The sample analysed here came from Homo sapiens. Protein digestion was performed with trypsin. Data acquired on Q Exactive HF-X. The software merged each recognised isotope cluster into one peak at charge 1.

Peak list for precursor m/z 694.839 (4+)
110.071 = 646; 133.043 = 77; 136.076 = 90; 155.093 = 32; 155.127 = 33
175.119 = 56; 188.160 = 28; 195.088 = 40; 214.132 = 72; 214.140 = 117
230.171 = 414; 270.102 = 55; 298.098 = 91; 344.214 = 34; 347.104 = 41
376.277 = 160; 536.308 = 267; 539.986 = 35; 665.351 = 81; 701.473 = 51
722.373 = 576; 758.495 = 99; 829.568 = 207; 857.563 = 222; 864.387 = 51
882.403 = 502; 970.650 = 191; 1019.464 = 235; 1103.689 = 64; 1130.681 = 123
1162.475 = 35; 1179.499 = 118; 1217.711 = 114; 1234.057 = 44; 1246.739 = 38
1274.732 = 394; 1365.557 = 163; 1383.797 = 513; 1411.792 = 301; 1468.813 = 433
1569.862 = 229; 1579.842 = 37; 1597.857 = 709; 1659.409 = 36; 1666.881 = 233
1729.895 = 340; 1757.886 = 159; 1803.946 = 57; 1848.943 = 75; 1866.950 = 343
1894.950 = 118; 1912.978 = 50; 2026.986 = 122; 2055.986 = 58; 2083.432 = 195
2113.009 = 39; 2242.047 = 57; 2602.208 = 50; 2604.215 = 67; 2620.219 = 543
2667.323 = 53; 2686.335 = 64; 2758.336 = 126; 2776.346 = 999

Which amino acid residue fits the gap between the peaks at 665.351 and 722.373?
That is a gap of 57.022, so it matches glycine (G) (residue mass 57.021).

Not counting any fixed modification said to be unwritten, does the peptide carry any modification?
Yes. To be listed: a TMT 6/10/11-plex tag on the N-terminus, a TMT 6/10/11-plex tag on K2, carbamidomethylation on C6, carbamidomethylation on C12, carbamidomethylation on C14, carbamidomethylation on C17 and a TMT 6/10/11-plex tag on K18.

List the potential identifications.
[TMT6plex]-NK[TMT6plex]GVLC[Carbamidomethyl]SGHGEC[Carbamidomethyl]HC[Carbamidomethyl]GEC[Carbamidomethyl]K[TMT6plex] - 99%

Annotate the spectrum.
110.071 is imm. H, 133.043 is imm. C(cam), 195.088 is internal-GH, 230.171 is tag ion, 270.102 is internal-C[Carbamidomethyl]H-CO, 298.098 is internal-C[Carbamidomethyl]H, 344.214 is b1+, 347.104 is internal-GEC[Carbamidomethyl], 376.277 is y1+, 536.308 is y2+, 665.351 is y3+, 701.473 is b2+, 722.373 is y4+, 758.495 is b3+, 829.568 is a4+, 857.563 is b4+, 864.387 is y5-H2O+, 882.403 is y5+, 970.650 is b5+, 1019.464 is y6+, 1130.681 is b6+, 1162.475 is y7-NH3+, 1179.499 is y7+, 1217.711 is b7+, 1246.739 is a8+, 1274.732 is b8+, 1365.557 is y9+, 1383.797 is a9+, 1411.792 is b9+, 1468.813 is b10+, 1569.862 is a11+, 1579.842 is b11-H2O+, 1597.857 is b11+, 1729.895 is a12+, 1757.886 is b12+, 1866.950 is a13+, 1894.950 is b13+, 2776.346 is p+